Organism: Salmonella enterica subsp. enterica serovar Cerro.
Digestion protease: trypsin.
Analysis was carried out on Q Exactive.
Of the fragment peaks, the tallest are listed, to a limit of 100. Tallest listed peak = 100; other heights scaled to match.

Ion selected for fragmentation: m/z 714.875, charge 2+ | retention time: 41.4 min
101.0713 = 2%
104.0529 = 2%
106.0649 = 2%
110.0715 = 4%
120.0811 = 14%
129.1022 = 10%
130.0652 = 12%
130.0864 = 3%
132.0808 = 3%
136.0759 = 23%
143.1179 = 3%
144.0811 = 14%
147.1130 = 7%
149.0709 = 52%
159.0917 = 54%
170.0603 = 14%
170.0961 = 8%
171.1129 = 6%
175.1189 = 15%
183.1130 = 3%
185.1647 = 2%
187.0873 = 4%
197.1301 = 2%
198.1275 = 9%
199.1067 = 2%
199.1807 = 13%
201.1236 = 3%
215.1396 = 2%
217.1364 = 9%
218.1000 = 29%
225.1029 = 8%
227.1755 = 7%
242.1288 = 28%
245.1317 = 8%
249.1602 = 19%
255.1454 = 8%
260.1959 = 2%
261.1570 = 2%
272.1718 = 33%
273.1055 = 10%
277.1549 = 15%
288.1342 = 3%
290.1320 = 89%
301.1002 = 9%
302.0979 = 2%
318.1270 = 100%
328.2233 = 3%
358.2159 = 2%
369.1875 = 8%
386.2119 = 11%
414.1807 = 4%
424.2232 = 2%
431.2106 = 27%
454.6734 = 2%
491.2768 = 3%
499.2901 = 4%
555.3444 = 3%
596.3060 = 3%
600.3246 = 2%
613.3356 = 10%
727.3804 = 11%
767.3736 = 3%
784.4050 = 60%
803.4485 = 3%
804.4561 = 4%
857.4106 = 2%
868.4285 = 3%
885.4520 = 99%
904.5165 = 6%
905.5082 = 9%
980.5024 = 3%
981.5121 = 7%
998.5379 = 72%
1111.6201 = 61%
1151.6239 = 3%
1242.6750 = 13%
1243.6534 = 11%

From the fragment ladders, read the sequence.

Since the precursor at m/z 714.875 has charge 2+, its neutral mass is 1427.735 Da.

y-ion series, C-terminus onward, starting at 19.018 (water plus a proton):
y1 175.1189: +156.1011 = R
y2 272.1718: +97.0529 = P
y3 386.2119: +114.0401 = N
y5 613.3356: +227.1237 = possibly A + R, or L/I + N, or Q + V
y6 727.3804: +114.0448 = N
y7 784.4050: +57.0246 = G
y8 885.4520: +101.0470 = T
y9 998.5379: +113.0859 = L/I
y10 1111.6201: +113.0822 = L/I
Last y ion to MH+: 317.12 = possibly M + W

b ladder, starting at 1.007 for a proton, read from the N-terminus:
b2 318.1270: +317.1197 = possibly M + W
b3 431.2106: +113.0836 = L/I

Partial sequence: (317.1197 Da)LLTGN(227.1237 Da)NPR. Read L as L or I.

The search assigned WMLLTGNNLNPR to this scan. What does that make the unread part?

Gap 317.1197 -> WM (317.120)
Gap 227.1237 -> NL (227.127)
Total: 1427.734 Da calculated, 1427.735 Da from the precursor.

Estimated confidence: 99%
Peak labels: immonium M 104.0529 | immonium W 159.0917 | y1 175.1189 | internal LT-H2O 197.1301 | internal LL-CO 199.1807 | internal LT 215.1396 | internal ML-CO 217.1364 | internal LL 227.1755 | internal ML 245.1317 | y2-NH3 255.1454 | y2 272.1718 | a2 290.1320 | b2 318.1270 | internal LLT 328.2233 | internal MLL 358.2159 | y3-NH3 369.1875 | y3 386.2119 | b3 431.2106 | y5 613.3356 | y6 727.3804 | y7-NH3 767.3736 | y7 784.4050 | y8-NH3 868.4285 | y8 885.4520 | y9-NH3 981.5121 | y9 998.5379 | y10 1111.6201